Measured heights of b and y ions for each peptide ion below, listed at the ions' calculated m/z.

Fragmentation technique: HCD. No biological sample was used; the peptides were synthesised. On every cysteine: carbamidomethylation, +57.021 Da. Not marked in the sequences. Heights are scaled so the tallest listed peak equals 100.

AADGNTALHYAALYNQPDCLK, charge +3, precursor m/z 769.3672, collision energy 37
143.081	36	b2
147.113	10	y1
258.108	8	b3
260.197	7	y2
315.130	2	b4
420.228	28	y3
507.736	2	b10(2+)
530.221	2	b6
535.254	11	y4
543.254	2	b11(2+)
601.258	2	b7
632.307	100	y5
635.315	2	b13(2+)
714.342	2	b8
760.366	5	y6
796.880	2	y13(2+)
851.401	9	b9
874.409	22	y7
1014.464	21	b10
1037.472	15	y8
1085.501	14	b11
1150.556	6	y9
1156.538	17	b12
1221.593	7	y10
1269.622	6	b13
1292.630	8	y11
1455.694	4	y12
1592.753	3	y13

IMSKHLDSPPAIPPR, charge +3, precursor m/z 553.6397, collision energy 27
175.119	7	y1
185.116	1	y3(2+)
245.132	5	b2
272.172	10	y2
325.703	4	y6(2+)
369.224	18	y3
374.229	21	y7(2+)
456.734	2	b8(2+)
482.309	5	y4
505.260	11	b9(2+)
553.787	100	b10(2+)
589.305	5	b11(2+)
600.330	2	y11(2+)
650.398	32	y6
707.894	14	y13(2+)
773.414	9	y14(2+)
912.461	10	b8

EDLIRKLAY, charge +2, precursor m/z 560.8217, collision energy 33
182.081	100	y1
245.077	63	b2
253.118	71	y2
325.703	1	y5(2+)
358.161	24	b3
366.202	3	y3
378.224	2	b6(2+)
382.245	6	y6(2+)
434.766	42	b7(2+)
438.787	84	y7(2+)
470.285	69	b8(2+)
471.245	1	b4
494.297	9	y4
496.300	30	y8(2+)
627.346	11	b5
650.398	35	y5
755.441	39	b6
763.482	37	y6
868.525	24	b7
876.567	24	y7
939.562	15	b8
991.594	10	y8

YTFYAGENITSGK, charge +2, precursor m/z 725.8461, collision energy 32
147.113	4	y1
204.134	9	y2
265.118	31	b2
291.166	20	y3
392.214	44	y4
412.187	14	b3
505.298	9	y5
520.256	2	y10(2+)
575.250	3	b4
593.791	1	y11(2+)
619.341	19	y6
646.287	1	b5
748.384	9	y7
805.405	77	y8
832.351	1	b7
876.442	100	y9
1039.505	63	y10
1186.574	39	y11
1287.622	7	y12

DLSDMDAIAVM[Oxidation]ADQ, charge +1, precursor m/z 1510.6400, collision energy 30
147.076	10	y1
262.103	17	y2
316.150	15	b3
431.177	16	b4
480.176	41	y4
562.218	21	b5
579.244	16	y5
650.281	17	y6
677.245	21	b6
748.282	100	b7
861.366	31	b8
932.403	39	b9
1031.471	13	b10

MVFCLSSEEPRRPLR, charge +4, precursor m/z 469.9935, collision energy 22
175.119	1	y1
231.116	9	b2
233.158	1	y5(3+)
265.508	1	y6(3+)
308.523	1	y7(3+)
351.537	1	y8(3+)
378.185	1	b3
380.548	1	y9(3+)
385.256	1	y3
397.759	1	y6(2+)
409.558	2	y10(3+)
447.253	4	y11(3+)
462.280	1	y7(2+)
500.596	12	y12(3+)
526.802	1	y8(2+)
549.619	100	y13(3+)
570.318	1	y9(2+)
582.642	21	y14(3+)
613.834	4	y10(2+)
651.299	1	b5
670.376	6	y11(2+)
750.391	3	y12(2+)
823.925	1	y13(2+)